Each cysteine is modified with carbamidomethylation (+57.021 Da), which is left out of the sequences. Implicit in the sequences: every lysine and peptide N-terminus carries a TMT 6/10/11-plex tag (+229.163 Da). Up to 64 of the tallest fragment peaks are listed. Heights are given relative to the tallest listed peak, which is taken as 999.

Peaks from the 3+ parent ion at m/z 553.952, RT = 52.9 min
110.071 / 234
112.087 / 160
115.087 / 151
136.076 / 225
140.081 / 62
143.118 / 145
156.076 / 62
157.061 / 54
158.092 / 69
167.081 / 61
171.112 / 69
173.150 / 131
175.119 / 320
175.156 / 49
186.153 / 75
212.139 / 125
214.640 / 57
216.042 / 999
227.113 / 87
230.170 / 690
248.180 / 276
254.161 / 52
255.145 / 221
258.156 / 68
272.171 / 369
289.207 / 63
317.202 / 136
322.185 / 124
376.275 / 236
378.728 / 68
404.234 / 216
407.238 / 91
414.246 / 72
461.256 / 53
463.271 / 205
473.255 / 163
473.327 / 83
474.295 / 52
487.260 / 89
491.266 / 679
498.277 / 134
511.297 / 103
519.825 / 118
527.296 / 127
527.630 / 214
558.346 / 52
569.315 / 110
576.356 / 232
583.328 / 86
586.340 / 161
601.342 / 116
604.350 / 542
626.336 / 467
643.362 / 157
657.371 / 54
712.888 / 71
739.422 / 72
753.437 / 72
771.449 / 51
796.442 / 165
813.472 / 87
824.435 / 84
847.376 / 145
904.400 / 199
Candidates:
1. SSSLY[Phospho]GLGASRPR (confidence 98%)
PTMs: phosphorylation on Y5 | Theoretical neutral mass: 1658.8344 Da | Matched intensity: 71% | Backbone bonds with an ion: 12 of 12 | Protein match: Keratin, type II cytoskeletal 7 (KRT7, P08729) | Precursor neutral mass: 1658.834 Da | Cleavage: one end was not made by the enzyme | Order taken from the database: none
Labelled peaks:
mz,ion
175.119,y1
272.171,y2
214.640,y3²⁺
258.156,y4²⁺
586.340,y5
643.362,y6
322.185,y6²⁺
378.728,y7²⁺
813.472,y8
407.238,y8²⁺
317.202,b1
404.234,b2
491.266,b3
604.350,b4
847.376,b5
904.400,b6
158.092,y1-NH3
254.161,y2-H2O
255.145,y2-NH3
498.277,y4-NH3
569.315,y5-NH3
626.336,y6-NH3
739.422,y7-NH3
796.442,y8-NH3
473.255,b3-H2O
289.207,a1
463.271,a3
576.356,a4
143.118,int(GL-CO)
171.112,int(GL)
112.087,R-NH3 immonium
136.076,Y immonium
216.042,Y(ph) immonium
230.170,cleaved tag

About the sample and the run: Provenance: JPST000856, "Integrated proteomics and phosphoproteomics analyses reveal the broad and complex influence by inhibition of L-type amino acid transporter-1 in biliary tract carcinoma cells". The specimen is from Homo sapiens. Sample conditions: strain: HuCCT1; material: biliary tract cancer cells; extract: IMAC phosphopeptide enrichment. Proteins were digested with trypsin. The data come from Q Exactive.